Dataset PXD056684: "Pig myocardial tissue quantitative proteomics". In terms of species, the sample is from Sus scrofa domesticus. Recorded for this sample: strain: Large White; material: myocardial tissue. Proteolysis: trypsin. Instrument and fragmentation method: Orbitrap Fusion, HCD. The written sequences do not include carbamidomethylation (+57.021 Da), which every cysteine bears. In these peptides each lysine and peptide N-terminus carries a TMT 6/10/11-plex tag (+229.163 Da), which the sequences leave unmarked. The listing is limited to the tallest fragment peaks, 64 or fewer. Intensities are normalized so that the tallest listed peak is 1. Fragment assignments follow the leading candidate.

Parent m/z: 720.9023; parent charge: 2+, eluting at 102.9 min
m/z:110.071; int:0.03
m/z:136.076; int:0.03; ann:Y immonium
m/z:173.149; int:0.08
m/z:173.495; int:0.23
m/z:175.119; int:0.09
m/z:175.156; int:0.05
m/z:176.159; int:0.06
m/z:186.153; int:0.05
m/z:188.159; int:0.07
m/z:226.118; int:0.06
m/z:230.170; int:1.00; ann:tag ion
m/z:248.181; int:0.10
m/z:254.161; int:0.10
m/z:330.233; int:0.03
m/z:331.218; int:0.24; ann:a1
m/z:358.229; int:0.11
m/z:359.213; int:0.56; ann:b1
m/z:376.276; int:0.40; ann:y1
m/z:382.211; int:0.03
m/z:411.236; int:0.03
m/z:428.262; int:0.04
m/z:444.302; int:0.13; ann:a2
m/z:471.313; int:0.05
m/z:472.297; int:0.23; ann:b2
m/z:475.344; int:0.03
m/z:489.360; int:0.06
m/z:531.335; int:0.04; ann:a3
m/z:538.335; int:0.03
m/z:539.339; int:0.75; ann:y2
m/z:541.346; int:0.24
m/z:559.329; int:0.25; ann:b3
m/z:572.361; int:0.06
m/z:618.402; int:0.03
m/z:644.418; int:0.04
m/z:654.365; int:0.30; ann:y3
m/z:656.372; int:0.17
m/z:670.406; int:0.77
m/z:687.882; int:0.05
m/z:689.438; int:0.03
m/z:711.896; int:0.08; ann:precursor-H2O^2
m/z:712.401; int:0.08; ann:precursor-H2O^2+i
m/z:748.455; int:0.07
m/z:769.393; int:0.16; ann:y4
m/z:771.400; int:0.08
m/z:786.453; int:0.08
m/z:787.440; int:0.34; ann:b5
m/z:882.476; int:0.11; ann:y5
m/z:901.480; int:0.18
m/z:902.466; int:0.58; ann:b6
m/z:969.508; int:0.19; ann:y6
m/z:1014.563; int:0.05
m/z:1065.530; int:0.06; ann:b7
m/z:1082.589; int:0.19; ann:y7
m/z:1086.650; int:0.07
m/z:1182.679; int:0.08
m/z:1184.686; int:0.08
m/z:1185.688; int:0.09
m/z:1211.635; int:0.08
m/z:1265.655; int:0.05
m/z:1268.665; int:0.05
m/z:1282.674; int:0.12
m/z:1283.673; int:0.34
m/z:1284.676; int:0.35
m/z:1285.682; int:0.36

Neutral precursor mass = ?
Multiplying (m/z − 1.00728) by 2 gives a neutral mass of 1439.790 Da.

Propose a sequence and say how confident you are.
ELSLDDYK
How sure: 0.99

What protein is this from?
Thioredoxin-dependent peroxide reductase, mitochondrial (PRDX3, A0A8D1EPU4), residues 90 to 97 (shared; other genes: 1).

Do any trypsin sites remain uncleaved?
No site was missed.

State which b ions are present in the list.
b1, b2, b3, b5, b6 and b7.

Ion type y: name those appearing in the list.
y1, y2, y3, y4, y5, y6 and y7.